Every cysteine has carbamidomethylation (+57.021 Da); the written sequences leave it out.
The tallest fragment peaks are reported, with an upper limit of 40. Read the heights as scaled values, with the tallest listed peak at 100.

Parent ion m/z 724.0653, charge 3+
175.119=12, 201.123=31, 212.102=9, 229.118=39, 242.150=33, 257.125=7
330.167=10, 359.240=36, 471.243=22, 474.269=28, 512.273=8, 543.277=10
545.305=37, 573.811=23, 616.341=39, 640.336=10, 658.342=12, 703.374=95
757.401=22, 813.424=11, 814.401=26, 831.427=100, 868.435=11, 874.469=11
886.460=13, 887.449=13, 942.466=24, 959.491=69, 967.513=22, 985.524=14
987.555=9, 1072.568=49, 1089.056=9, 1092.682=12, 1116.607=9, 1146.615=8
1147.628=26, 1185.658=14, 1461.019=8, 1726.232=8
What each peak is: {"y1 +R": 175.119, "y3 +IA": 359.240, "y4 +D": 474.269, "y5 +A": 545.305, "y6 +A": 616.341, "y7 +S": 703.374, "y8 +Q": 831.427, "y9 +Q": 959.491, "y10 +L": 1072.568, "y11 +I": 1185.658, "b2 +VE": 229.118, "b3 +T": 330.167, "b6 +LSQ": 658.342, "b7 +V": 757.401, "b8 +E": 886.460, "b9 +V": 985.524, "y8-18": 813.424, "y8-17": 814.401, "y9-17": 942.466, "y9-18^2": 471.243, "b5-18": 512.273, "b6-18": 640.336, "b8-18": 868.435, "b9-18": 967.513, "a2": 201.123, "internal LQ": 242.150, "internal QQ": 257.125}
ID: VETLSQVEVILQQSAADIAR - 99%
PTMs: none; Elemental formula: C93H160N26O33; Monoisotopic mass: 2169.1641 Da; Precursor mass error: +4.6 ppm; Source protein: Laminin subunit beta-1 (Lamb1, P02469); Species: Mus musculus

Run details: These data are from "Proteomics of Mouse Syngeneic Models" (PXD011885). Source organism: Mus musculus. Recorded for this sample: strain: 4T1; tumor type: breast cancer; extract: membrane-enriched fraction. Peptides were generated by digestion with trypsin. The mass spectrometer used was Q Exactive, with HCD as the fragmentation method.